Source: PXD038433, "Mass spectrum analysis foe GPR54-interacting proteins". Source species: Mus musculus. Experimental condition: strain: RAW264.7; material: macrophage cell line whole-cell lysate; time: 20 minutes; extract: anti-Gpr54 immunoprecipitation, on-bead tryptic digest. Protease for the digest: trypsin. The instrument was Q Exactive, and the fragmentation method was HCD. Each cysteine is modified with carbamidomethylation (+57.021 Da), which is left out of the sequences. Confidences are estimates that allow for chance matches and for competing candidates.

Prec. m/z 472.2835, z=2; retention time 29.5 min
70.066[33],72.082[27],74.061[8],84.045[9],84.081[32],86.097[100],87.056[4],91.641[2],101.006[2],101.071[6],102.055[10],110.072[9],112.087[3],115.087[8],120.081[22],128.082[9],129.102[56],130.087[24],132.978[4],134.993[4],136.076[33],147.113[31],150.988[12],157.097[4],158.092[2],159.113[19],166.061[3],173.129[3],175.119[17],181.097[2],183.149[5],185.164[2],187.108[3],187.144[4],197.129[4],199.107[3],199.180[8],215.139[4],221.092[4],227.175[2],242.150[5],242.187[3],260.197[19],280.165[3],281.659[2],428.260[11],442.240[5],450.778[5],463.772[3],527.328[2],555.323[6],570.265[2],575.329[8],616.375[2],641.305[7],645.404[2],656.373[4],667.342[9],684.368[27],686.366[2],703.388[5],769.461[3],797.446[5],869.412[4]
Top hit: [+43.0058]-IREIELK, strong
PTMs: carbamylation on the N-terminus | Calculated mass: 942.5498 Da | Precursor error: +2.8 ppm | Bonds covered: 5 of 6 | Precursor neutral mass: 942.552 Da
Ion assignments:
147.113,y1
260.197,y2
157.097,b1
442.240,b3
555.323,b4
684.368,b5
797.446,b6
130.087,y1-NH3
242.187,y2-H2O
769.461,y6-H2O
667.342,b5-NH3
129.102,a1
527.328,a4
656.373,a5
463.772,prec-NH3 2+
84.045,E-H2O immonium
84.081,K-NH3 immonium
86.097,L/I immonium
102.055,E immonium
112.087,R-NH3 immonium